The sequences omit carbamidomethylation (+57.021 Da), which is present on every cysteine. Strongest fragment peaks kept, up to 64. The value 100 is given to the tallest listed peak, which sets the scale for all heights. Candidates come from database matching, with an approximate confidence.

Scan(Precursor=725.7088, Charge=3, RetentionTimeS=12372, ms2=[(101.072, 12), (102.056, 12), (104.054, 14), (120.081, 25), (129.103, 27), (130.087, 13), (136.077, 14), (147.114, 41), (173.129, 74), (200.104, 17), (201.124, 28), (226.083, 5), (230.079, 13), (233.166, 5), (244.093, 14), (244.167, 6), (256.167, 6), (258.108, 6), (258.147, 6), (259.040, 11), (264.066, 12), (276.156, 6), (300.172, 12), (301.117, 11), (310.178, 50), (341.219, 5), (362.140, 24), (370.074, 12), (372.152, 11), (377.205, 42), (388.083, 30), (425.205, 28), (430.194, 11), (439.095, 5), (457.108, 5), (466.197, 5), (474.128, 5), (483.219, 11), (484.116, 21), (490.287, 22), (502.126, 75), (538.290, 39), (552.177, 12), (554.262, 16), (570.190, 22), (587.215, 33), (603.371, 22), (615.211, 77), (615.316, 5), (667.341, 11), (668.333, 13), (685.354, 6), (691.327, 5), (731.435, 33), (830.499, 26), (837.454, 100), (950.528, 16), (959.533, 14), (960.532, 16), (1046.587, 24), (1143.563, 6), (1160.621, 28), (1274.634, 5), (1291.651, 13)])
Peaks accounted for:
147.114 → y1
276.156 → y2
377.205 → y3
490.287 → y4
603.371 → y5
731.435 → y6
830.499 → y7
959.533 → y8
1046.587 → y9
1160.621 → y10
1291.651 → y11
201.124 → b2
430.194 → b4
685.354 → b7
129.103 → y1-H2O
130.087 → y1-NH3
258.147 → y2-H2O
1274.634 → y11-NH3
483.219 → b5-H2O
554.262 → b6-H2O
667.341 → b7-H2O
668.333 → b7-NH3
173.129 → a2
256.167 → internal AAL
258.108 → internal DAA
301.117 → internal NDA
341.219 → internal VQL
372.152 → internal NDAA
101.072 → imm(Q)
102.056 → imm(E)
104.054 → imm(M)
960.532 → y8+i
Call: SLNDAALAQMNSEVQLLTEK
Reliability: near certain, 99%
Mass error: +7.2 ppm
Matched intensity: 45%
Cleavages seen: 14 of 19
Protein: Protein FAM171A1 (FAM171A1, Q5VUB5)
Position in protein: 672-691
Taxon: Homo sapiens
Measured neutral mass: 2174.105 Da

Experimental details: The sample is from Homo sapiens. Tandem mass spectra were obtained by HCD.